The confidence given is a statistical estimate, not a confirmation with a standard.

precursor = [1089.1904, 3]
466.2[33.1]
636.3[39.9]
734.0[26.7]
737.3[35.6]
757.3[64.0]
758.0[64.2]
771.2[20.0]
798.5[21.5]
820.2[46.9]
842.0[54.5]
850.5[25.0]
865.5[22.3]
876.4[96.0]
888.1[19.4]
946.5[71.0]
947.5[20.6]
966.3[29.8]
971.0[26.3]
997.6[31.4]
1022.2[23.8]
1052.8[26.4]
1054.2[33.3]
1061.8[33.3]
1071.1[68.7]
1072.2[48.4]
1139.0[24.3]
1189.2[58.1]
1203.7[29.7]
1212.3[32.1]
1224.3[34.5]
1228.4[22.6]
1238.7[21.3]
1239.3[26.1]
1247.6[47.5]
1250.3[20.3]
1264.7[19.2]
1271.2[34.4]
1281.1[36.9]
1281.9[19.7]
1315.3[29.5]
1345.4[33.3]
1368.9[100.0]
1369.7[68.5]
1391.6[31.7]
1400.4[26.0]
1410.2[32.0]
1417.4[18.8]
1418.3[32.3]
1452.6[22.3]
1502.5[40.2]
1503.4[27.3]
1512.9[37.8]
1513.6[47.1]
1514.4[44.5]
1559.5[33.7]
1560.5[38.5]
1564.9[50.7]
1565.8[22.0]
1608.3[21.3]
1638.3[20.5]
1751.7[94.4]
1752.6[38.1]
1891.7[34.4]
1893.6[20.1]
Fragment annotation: y4 (466.2), y7 (737.3), y8 (865.5), y9 (966.3), y14(2+) (734.0), y16(2+) (850.5), y18(2+) (997.6), y19(2+) (1061.8), y22(2+) (1212.3), y23(2+) (1247.6), y25(2+) (1368.9), y28(2+) (1512.9), b8 (771.2), b9 (842.0), b13 (1271.2), b14 (1418.3), b24(2+) (1264.7), b25(2+) (1315.3), b29(2+) (1502.5), y19-H2O(2+) (1052.8), y21-H2O(2+) (1139.0), y26-H2O(2+) (1417.4), b11-H2O (1054.2), y6 or b13(2+) (636.3), y15-H2O(2+) or y15-NH3(2+) (798.5), y22-H2O(2+) or y22-NH3(2+) (1203.7), y23-NH3(2+) or y23-H2O(2+) (1239.3), b27(2+) or b14-H2O (1400.4)
Candidate peptides:
#1 AAVTADEIAETAQFFSFGTNDLTQTGLGM(ox)SR (confident)
PTMs: oxidation on M29; Molecular formula: C140H217N37O51S; Intensity explained: 39%; Cleavages seen: 15 of 30; Precursor neutral mass: 3264.549 Da; Stretches of unproven order: A1-V3, T4-D6, E7-I8, E10-A12, S16-F17, G18-L22, G26-L27, G28-M29, S30-R31

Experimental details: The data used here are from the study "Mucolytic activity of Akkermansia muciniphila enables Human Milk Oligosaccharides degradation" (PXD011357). Sample: Akkermansia muciniphila ATCC BAA-835. The study asks whether Akkermansia muciniphila can grow on human milk and degrade human milk oligosaccharides using its mucin-degrading enzymes. Label-free proteomics compared cells grown in basal medium with purified mucin (15 h) against cells grown with 10% human milk (48 h), with 4 biological replicates each and each gel lane cut into three slices. Experimental condition: strain: Muc T (ATCC BAA-835); material: cells; genotype: wild type; medium: basal medium with 0.5% purified mucin; time: 15 h. Protease used: trypsin. Note that the data were acquired on LTQ Orbitrap with CID fragmentation. The fragment scans are low resolution (about ±0.5 m/z).